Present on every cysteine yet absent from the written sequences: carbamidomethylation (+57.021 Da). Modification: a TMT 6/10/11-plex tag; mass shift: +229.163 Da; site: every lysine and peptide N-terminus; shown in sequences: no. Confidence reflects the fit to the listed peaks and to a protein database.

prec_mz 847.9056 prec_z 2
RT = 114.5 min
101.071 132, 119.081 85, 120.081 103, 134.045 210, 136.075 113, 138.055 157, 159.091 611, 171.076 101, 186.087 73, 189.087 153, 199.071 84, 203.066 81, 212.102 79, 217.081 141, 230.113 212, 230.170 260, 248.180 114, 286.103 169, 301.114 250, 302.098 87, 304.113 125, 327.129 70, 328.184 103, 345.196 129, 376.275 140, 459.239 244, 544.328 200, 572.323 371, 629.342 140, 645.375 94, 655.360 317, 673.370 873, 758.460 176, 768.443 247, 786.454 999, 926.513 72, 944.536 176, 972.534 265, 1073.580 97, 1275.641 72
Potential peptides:
- DNLTLWTSDTQGD, probability 99%
Modifications: only the fixed ones | Molecular formula: C69[13C]4H112N17[15N]O28 | Calculated mass: 1693.7998 Da | Explained intensity: 87% | Cleavages seen: 9 of 12 | From protein: 14-3-3 protein zeta/delta (Ywhaz, P63101) | Position in protein: 223-235 | Taxon: Mus musculus | Observed mass: 1693.797 Da | Peptide ends: one end was not made by the enzyme
Peaks accounted for:
- 786.454: b5
- 673.370: b4
- 159.091: Imm-W
- 572.323: b3
- 655.360: b4-H2O
- 972.534: b6
- 230.170: cleaved tag
- 301.114: y3-H2O
- 768.443: b5-H2O
- 459.239: b2
- 230.113: int TQ
- 134.045: y1
- 544.328: a3
- 758.460: a5
- 944.536: a6
- 286.103: int TSD-H2O
- 189.087: int TS
- 217.081: int DT
- 101.071: Imm-Q
- 345.196: b1
- 304.113: int TSD
- 171.076: int TS-H2O
- 1073.580: b7
- 645.375: a4
- 302.098: y3-NH3
- 199.071: int DT-H2O
- 203.066: int SD
- 212.102: int TQ-H2O
- 186.087: int QG
- 1275.641: b9

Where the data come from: Sample from Mus musculus. Conditions of this sample: material: primary lung fibroblasts; tmt channels: control, hypoosmotic, hyperosmotic, low temperature, high temperature (duplicates) mixed in one run. The digesting enzyme was trypsin. How were the spectra acquired? On Q Exactive, using HCD.